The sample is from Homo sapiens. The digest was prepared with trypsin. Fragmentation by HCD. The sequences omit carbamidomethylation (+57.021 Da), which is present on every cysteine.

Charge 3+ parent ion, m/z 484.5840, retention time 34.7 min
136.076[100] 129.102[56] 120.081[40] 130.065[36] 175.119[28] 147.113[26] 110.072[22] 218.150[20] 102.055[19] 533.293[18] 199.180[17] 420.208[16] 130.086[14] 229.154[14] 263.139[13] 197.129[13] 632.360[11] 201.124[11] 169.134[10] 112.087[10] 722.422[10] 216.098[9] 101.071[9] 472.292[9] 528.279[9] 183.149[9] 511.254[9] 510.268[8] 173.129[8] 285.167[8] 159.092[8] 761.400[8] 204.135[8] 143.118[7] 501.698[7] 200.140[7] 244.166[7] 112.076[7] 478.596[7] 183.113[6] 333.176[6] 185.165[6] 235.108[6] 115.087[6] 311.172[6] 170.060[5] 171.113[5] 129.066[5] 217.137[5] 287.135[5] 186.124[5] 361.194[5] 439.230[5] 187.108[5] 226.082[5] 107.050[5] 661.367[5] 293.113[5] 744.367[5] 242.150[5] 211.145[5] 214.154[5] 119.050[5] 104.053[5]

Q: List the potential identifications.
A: QISQAYEVLSDAK
Confidence: confident, 99%
Other contenders: nothing close

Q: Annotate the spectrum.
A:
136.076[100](imm Y) 129.102[56](y1-H2O+) 120.081[40](unassigned) 130.065[36](unassigned) 175.119[28](unassigned) 147.113[26](y1+) 110.072[22](unassigned) 218.150[20](y2+) 102.055[19](imm E) 533.293[18](y5+) 199.180[17](unassigned) 420.208[16](y4+) 130.086[14](y1-NH3+) 229.154[14](unassigned) 263.139[13](unassigned) 197.129[13](unassigned) 632.360[11](y6+) 201.124[11](y2-NH3+) 169.134[10](unassigned) 112.087[10](unassigned) 722.422[10](unassigned) 216.098[9](unassigned) 101.071[9](a1+) 472.292[9](unassigned) 528.279[9](b5+) 183.149[9](unassigned) 511.254[9](b5-NH3+) 510.268[8](b5-H2O+) 173.129[8](unassigned) 285.167[8](unassigned) 159.092[8](unassigned) 761.400[8](y7+) 204.135[8](unassigned) 143.118[7](unassigned) 501.698[7](unassigned) 200.140[7](y2-H2O+) 244.166[7](unassigned) 112.076[7](unassigned) 478.596[7](unassigned) 183.113[6](unassigned) 333.176[6](y3+) 185.165[6](unassigned) 235.108[6](unassigned) 115.087[6](unassigned) 311.172[6](b3-H2O+) 170.060[5](unassigned) 171.113[5](unassigned) 129.066[5](unassigned) 217.137[5](unassigned) 287.135[5](int. SQA) 186.124[5](unassigned) 361.194[5](unassigned) 439.230[5](b4-H2O+) 187.108[5](unassigned) 226.082[5](unassigned) 107.050[5](unassigned) 661.367[5](unassigned) 293.113[5](unassigned) 744.367[5](y7-NH3+) 242.150[5](b2+) 211.145[5](unassigned) 214.154[5](a2+) 119.050[5](unassigned) 104.053[5](unassigned)

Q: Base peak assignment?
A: m/z 136.076, ion imm Y, the immonium ion of tyrosine.

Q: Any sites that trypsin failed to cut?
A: Zero missed sites.

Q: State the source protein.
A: DnaJ homolog subfamily A member 1 (DNAJA1, P31689), residues 47 to 59.